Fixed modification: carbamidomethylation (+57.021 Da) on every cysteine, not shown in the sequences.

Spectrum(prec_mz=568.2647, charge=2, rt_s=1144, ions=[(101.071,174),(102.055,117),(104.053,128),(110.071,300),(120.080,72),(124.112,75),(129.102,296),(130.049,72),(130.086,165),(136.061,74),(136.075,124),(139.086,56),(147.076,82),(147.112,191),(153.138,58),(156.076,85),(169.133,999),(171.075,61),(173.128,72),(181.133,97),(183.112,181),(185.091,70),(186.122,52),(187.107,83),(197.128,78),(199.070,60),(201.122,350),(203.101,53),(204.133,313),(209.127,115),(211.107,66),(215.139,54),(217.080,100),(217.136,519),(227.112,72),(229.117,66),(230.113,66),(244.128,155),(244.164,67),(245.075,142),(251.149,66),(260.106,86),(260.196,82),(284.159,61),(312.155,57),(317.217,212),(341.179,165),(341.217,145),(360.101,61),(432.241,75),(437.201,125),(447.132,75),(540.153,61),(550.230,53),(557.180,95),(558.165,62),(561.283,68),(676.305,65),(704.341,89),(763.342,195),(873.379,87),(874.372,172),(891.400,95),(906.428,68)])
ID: LMQSDEDIGK
Certainty: 0.99
PTMs: none; Molecular formula: C46H78N12O19S; Precursor error: -6.9 ppm; Matched intensity: 38%; Bonds covered: 8 of 9; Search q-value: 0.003; Neutral mass: 1134.515 Da; Order not fixed by the main ion series: L1-M2
Ion assignments: 147.11: y1, 204.13: y2, 317.22: y3, 432.24: y4, 561.28: y5, 676.31: y6, 763.34: y7, 891.40: y8, 129.10: y1-18, 130.09: y1-17, 186.12: y2-18, 187.11: y2-17, 874.37: y8-17, 437.20: y8-18^2, 217.14: a2, 360.10: int. DED, 447.13: int. SDED, 101.07: imm(Q), 102.06: imm(E), 104.05: imm(M)

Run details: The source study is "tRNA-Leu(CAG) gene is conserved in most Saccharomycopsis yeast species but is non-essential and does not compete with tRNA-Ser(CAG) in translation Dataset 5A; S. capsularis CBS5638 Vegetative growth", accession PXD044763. The material is from Saccharomycopsis capsularis. Recorded for this sample: strain: CBS5638; material: cells; time: 3 days (vegetative growth); medium: YPD agar. Protease for the digest: trypsin. MS/MS on Q Exactive, fragmentation by HCD.